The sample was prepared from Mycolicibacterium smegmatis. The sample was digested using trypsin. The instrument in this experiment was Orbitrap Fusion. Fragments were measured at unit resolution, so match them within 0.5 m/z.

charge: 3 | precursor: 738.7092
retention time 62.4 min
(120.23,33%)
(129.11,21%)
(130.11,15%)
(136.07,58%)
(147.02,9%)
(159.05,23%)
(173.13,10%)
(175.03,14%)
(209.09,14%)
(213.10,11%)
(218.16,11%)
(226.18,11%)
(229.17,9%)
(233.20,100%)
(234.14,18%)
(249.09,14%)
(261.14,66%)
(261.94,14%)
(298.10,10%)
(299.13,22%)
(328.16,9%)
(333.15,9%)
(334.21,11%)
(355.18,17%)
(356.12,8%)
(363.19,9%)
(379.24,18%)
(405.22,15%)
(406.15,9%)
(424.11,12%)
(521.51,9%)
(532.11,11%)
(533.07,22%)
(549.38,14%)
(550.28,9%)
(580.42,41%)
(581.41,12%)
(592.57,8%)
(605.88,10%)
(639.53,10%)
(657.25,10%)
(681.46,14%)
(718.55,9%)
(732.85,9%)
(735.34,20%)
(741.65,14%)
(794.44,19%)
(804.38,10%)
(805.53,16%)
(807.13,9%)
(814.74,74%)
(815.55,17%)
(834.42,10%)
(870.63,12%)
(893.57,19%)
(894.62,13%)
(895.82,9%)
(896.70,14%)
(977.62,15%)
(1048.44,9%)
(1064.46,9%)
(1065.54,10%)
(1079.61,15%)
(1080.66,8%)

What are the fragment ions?
120.23,F immonium
129.11,y1-H2O
136.07,Y immonium
147.02,y1
159.05,W immonium
218.16,y2
233.20,a2
261.14,b2
355.18,y3
580.42,y5
581.41,y5 M+1
681.46,y6
732.85,precursor-H2O³⁺
794.44,y7
814.74,y14²⁺
893.57,y8
894.62,y8 M+1
977.62,y16²⁺
1079.61,y9
1080.66,y9 M+1

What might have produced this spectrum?
FLYYPAENHWVLTPQHAK
Match probability: 99%

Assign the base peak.
The ion a2 accounts for m/z 233.20: the first 2 residues (FL), charge 1+, minus CO.